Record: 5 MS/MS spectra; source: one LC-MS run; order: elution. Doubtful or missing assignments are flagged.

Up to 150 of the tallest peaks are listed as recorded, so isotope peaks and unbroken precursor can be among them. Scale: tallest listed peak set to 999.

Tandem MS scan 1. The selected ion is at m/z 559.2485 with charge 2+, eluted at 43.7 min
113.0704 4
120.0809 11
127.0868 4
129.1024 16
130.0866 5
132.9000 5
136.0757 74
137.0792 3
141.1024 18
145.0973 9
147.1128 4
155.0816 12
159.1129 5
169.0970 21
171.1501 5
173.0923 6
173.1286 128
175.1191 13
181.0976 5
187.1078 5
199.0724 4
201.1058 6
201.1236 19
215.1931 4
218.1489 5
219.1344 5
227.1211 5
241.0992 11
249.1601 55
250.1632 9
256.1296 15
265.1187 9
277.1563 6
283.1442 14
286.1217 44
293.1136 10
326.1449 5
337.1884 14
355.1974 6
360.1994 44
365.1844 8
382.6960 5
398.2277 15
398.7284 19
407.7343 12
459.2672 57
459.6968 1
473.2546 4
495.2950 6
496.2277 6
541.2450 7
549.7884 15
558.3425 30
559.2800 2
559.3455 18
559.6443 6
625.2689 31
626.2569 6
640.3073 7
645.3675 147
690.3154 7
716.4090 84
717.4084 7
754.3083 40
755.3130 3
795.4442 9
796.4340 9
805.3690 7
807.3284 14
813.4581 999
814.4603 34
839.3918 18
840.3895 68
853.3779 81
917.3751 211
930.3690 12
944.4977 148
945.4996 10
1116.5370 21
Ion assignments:
ion	m/z
y1 +K	147.11
y2 +A	218.15
y4 +M[+15.9949]M	496.23
y5 +E	625.27
y6 +E	754.31
y7 +Y	917.38
b2 +TV	201.12
y1-18	129.10
y1-17	130.09
y6-64	690.32
y7-64	853.38
a2	173.13
imm(Y)	136.08
imm(Y) M+1	137.08
y6 M+1	755.31
Putative IDs:
- TVYEEM[+15.9949]MAK | 45%
- TVYEEMM[+15.9949]AK | 45%
Same sequence; the site is what is uncertain.
Source protein: Mitochondrial glycine transporter (SLC25A38, Q96DW6)
Another precursor seems to contribute: ATMPASVVGQR, 2+, precursor 558.79. Ions: b2 173.09, y1 175.12, y3 360.20, y4 459.27, y6 645.37, y7 716.41, y8 813.46, y9 944.50

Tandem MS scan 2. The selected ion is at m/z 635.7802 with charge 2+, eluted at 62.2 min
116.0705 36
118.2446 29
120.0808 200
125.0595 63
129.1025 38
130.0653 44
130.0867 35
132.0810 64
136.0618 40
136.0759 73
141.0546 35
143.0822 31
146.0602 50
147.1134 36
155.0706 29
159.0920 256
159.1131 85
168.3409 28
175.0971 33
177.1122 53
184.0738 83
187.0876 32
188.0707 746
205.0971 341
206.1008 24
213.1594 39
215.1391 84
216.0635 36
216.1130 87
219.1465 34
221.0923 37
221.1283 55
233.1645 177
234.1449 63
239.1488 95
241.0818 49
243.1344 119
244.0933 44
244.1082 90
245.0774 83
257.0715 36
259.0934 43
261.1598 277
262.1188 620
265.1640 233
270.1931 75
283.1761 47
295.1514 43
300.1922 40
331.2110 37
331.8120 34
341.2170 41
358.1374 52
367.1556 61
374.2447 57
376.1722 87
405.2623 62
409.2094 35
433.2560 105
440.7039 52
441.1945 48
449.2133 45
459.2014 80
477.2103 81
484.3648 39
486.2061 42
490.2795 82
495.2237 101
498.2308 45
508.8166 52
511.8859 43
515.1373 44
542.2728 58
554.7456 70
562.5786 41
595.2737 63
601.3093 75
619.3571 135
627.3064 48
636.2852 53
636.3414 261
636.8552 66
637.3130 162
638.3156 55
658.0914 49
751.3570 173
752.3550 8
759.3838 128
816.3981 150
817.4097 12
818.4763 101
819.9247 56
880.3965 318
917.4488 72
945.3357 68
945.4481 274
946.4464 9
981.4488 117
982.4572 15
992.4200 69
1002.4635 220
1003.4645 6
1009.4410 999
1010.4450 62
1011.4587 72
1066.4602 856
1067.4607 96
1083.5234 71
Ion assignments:
ion	m/z
y1 +W	205.10
y2 +G	262.12
b2 +RL	270.19
b3 +Y	433.26
b4 +G	490.28
b6 +M[+15.9949]N	751.36
b7 +E	880.40
b7(2+)	440.70
b8 +E	1009.44
b9 +G	1066.46
y1-18	187.09
y2-18	244.11
b7-64	816.40
b8-64	945.45
b8-17	992.42
b9-64	1002.46
a3	405.26
a8	981.45
imm(Y)	136.08
imm(W)	159.09
y1 M+1	206.10
b6 M+1	752.36
b8-64 M+1	946.45
a8 M+1	982.46
b9-64 M+1	1003.46
b8 M+1	1010.45
b9 M+1	1067.46
Putative IDs:
- RLYGM[+15.9949]NEEGW | 99%
Mass error: +0.8 ppm
Source protein: Procathepsin L (CTSL, P07711)
Residues whose order the peaks leave open: R1-L2, M5-N6

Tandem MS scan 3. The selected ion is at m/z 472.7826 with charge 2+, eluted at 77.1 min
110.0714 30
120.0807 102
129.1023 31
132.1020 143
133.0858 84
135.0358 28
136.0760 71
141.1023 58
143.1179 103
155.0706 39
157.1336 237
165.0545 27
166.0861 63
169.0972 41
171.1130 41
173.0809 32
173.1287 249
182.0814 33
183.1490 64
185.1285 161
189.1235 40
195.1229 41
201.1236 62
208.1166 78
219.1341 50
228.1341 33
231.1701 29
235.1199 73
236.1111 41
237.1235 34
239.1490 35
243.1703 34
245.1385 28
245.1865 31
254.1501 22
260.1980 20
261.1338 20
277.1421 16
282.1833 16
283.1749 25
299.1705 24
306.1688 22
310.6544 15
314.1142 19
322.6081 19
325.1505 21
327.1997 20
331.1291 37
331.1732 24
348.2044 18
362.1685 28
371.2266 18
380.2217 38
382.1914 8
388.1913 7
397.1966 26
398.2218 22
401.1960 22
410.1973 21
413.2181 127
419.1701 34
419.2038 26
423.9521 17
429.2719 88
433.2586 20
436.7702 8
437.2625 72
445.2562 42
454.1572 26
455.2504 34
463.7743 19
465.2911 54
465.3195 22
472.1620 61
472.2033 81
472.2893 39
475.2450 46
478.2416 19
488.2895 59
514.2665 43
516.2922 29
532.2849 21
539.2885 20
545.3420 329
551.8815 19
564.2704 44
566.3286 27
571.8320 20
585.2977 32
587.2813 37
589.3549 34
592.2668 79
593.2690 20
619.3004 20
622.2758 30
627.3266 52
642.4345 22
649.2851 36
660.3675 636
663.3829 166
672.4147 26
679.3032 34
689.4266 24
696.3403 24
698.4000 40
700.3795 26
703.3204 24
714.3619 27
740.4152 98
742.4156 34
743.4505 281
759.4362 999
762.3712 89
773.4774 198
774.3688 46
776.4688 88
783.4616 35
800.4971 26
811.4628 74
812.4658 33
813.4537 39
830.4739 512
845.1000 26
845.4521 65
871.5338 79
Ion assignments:
ion	m/z
y1 +L	132.10
y2 +L	245.19
y4 +PS	429.27
y5 +H	566.33
y6 +P	663.38
y7 +L	776.47
y8(2+) +P	437.26
b2 +AP	169.10
b3 +L	282.18
b5 +PH	516.29
b7 +PS	700.38
b8 +L	813.45
a2	141.10
precursor-18(2+)	463.77
imm(H)	110.07
Putative IDs:
- APLPHPSLL | 90%
Mass error: +1.6 ppm
Source protein: Protein NYNRIN (NYNRIN, Q9P2P1)
Residues whose order the peaks leave open: P6-S7

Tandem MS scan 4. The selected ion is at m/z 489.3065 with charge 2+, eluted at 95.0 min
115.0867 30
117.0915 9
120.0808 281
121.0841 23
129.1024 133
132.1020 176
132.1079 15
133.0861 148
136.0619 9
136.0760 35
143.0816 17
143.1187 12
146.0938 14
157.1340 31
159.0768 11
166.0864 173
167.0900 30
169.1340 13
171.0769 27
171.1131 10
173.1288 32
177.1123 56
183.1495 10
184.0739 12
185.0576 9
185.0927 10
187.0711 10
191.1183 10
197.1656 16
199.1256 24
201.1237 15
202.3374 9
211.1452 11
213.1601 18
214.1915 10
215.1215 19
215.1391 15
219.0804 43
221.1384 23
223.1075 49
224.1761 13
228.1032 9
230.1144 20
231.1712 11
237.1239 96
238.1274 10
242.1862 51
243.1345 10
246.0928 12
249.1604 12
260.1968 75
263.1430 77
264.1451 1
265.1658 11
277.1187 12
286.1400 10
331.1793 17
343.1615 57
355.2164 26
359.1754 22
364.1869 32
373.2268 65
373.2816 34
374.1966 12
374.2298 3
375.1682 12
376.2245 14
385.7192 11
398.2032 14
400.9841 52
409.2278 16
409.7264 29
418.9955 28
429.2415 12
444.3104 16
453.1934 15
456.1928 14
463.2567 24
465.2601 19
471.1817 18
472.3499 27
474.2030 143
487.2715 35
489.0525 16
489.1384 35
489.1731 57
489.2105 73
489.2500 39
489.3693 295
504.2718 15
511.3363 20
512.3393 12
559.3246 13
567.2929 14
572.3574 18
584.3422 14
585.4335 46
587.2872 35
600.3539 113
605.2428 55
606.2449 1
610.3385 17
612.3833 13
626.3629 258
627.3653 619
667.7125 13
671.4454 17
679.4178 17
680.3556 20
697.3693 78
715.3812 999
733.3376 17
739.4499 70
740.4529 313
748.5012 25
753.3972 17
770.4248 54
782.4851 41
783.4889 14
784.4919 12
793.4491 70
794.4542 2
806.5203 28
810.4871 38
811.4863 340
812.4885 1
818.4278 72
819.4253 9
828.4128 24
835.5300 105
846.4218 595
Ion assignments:
ion	m/z
y1 +L	132.10
y2 +K	260.20
y3 +L	373.28
y4 +V	472.35
y5 +I	585.43
y6 +Y	748.50
y7 +S	835.53
b2 +AA	143.08
b3 +S	230.11
y2-18	242.19
b4-18	375.17
a2	115.09
imm(Y)	136.08
Putative IDs:
- AASYIVLKL | 90%
Mass error: +2.8 ppm
Source protein: Retrotransposon Gag-like protein 3 (RTL3, Q8N8U3)
Residues whose order the peaks leave open: none

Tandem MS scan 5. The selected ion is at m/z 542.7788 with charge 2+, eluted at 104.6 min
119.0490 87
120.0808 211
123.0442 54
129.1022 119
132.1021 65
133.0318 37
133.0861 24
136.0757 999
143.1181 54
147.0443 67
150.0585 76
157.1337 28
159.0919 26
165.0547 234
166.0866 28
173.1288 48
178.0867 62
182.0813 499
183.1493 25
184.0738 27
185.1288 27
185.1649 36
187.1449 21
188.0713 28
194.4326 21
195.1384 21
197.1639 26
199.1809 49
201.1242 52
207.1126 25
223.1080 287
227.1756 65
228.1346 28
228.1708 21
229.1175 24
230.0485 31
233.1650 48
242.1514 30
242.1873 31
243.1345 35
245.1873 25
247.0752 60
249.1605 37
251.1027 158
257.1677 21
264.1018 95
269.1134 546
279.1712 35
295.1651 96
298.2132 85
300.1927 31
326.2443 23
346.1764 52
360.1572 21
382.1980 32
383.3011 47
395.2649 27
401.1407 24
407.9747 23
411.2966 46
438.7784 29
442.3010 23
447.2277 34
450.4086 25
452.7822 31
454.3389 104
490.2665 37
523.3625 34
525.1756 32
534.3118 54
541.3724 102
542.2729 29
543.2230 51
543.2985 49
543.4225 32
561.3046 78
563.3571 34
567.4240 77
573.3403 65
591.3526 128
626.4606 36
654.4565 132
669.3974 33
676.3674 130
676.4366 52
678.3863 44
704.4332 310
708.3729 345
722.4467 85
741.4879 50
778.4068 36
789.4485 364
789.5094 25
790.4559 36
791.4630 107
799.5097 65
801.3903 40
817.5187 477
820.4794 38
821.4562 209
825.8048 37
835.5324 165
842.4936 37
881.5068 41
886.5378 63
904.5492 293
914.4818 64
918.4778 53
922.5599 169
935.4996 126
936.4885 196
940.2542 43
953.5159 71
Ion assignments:
ion	m/z
y1 +M	150.06
y2 +N	264.10
b2 +KV	228.17
b4 +FD	490.27
b5 +A	561.30
b6 +F	708.37
b7 +L	821.46
b8 +N	935.50
y2-17	247.08
y3-17	360.16
b6-17(2+)	346.18
b8-17	918.48
imm(F)	120.08
Putative IDs:
- KVFDAFLNM | 90%
Mass error: +0.7 ppm
Source protein: Phosphatidylinositol 4-kinase alpha (PI4KA, P42356)
Residues whose order the peaks leave open: K1-V2, F3-D4
Another precursor seems to contribute: YSLKVLLSY, 2+, precursor 543.32. Ions: y1 182.08, b2 251.10, y2 269.11, y3 382.20, b5 591.35, b6 704.43, y6 722.45, b7 817.52, y7 835.53, b8 904.55, y8 922.56

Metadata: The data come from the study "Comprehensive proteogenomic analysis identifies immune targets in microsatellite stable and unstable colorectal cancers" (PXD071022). The sample was obtained from Homo sapiens. Conditions of this sample: material: primary tumor tissue (colon); clinical group: gastrointestinal stromal tumor; extract: HLA class I peptides (W6/32 immunoprecipitation). Sample preparation did not include digestion with a protease. Mass spectrometer: Orbitrap Ascend.